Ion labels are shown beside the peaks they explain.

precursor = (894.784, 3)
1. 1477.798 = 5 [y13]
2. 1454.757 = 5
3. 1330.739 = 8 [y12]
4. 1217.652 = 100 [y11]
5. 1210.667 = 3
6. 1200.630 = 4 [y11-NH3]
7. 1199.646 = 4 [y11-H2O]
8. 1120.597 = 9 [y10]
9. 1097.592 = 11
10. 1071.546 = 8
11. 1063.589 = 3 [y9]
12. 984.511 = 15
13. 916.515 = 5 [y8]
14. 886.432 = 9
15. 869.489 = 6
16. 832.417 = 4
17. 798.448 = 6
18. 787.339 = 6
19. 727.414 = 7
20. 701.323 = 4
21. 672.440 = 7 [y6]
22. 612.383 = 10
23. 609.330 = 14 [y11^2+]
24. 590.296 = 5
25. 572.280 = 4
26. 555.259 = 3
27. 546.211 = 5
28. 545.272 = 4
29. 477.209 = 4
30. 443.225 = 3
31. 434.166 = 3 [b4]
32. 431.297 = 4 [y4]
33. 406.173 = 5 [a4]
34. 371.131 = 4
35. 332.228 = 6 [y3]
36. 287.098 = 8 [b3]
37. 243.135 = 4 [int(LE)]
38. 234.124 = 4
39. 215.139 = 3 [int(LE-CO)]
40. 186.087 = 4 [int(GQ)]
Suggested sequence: GDNFSLELGSGQFIPGFEDQLVGKK (confidence 0.90)
Chemical formula: C121H184N30O39; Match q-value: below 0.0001; Protein: Trigger factor (tig, Q8CWZ6); Residues: 184-208; Taxon: Streptococcus mutans; Neutral mass: 2681.330 Da

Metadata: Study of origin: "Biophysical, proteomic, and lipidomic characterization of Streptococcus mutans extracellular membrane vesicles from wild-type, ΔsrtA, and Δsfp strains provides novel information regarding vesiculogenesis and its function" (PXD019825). Organism: Streptococcus mutans serotype C. Sample details: material: cytoplasmic membrane; medium: Terleckyj defined medium; genotype: srtA deletion. Protease for the digest: trypsin. These spectra were measured on Q Exactive HF.